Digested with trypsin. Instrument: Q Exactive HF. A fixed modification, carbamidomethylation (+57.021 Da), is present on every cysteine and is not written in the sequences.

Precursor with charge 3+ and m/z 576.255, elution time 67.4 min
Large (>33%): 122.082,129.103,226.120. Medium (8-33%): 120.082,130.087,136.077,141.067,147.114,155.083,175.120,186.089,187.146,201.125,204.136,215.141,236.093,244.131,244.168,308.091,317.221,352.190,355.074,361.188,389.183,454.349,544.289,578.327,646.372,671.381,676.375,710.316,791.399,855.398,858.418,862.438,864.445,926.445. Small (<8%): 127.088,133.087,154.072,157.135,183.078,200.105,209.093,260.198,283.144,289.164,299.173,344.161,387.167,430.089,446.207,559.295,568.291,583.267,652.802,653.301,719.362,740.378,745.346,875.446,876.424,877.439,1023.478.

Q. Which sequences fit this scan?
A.
- DKDM(+15.99)GTHADFM(+15.99)EGLK (confidence 98%)

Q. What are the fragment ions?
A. y1 147.114 | y2 260.198 | y3 317.221 | y6 740.378 | y7 855.398 | y8 926.445 | b2 244.131 | y1-H2O 129.103 | y1-NH3 130.087 | y6-CH4SO 676.375 | y7-CH4SO 791.399 | y8-CH4SO 862.438 | b2-H2O 226.120 | immonium F 120.082

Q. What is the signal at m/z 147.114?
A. The m/z 147.114 peak is y1, meaning the last residue (K), charge 1+.

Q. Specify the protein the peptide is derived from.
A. Putative myosin alkali light chain protein (A0A4D5RFL1, Ixodes scapularis), residues 77 to 91 (other genes whose proteins hold it: 1).